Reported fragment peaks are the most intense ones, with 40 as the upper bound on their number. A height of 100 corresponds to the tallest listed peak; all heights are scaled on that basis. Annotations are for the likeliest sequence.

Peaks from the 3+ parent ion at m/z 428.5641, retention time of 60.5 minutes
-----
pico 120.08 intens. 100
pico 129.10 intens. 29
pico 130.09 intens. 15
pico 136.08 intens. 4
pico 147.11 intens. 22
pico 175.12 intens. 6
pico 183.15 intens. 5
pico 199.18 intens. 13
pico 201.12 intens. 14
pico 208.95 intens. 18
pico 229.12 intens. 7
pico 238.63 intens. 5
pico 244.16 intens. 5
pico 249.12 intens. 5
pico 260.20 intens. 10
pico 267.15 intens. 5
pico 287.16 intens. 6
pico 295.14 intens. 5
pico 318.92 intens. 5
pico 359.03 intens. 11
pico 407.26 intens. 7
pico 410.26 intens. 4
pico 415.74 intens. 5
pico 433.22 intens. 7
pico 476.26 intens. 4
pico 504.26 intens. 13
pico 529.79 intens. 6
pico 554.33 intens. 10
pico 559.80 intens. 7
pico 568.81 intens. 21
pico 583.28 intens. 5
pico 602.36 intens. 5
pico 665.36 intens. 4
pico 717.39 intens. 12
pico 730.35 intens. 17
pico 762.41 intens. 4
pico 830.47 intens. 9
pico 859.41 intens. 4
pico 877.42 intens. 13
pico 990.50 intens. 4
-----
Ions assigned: 147.11 = y1+, 260.20 = y2+, 407.26 = y3+, 554.33 = y4+, 568.81 = y9++, 433.22 = b3+, 504.26 = b4+, 730.35 = b6+, 877.42 = b7+, 129.10 = y1-H2O+, 130.09 = y1-NH3+, 665.36 = y5-H2O+, 762.41 = y6-H2O+, 559.80 = y9-H2O++, 859.41 = b7-H2O+, 249.12 = a2+, 476.26 = a4+, 267.15 = internal-FF-CO, 295.14 = internal-FF, 120.08 = F immonium
Best candidate: FERAPEFFLK
Confidence: 0.99
Formula: C63H90N14O15; Monoisotopic mass: 1282.6710 Da; Backbone bonds with an ion: 7 of 9; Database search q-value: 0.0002; From protein: Uncharacterized protein (AWC38_SpisGene16623, A0A2B4RR00); Location: 142-151; Organism: Stylophora pistillata; Residues whose order the peaks leave open: E2-R3, P5-E6

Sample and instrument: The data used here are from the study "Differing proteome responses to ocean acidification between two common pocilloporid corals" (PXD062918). Sample: Stylophora pistillata. Experimental condition: material: whole body tissue; treatment: seawater pCO2 ~940 ppm; time: 62 days; medium: seawater at 28 C; method: Q Exactive HF, label-free. Proteins were digested with trypsin. Fragmented by HCD.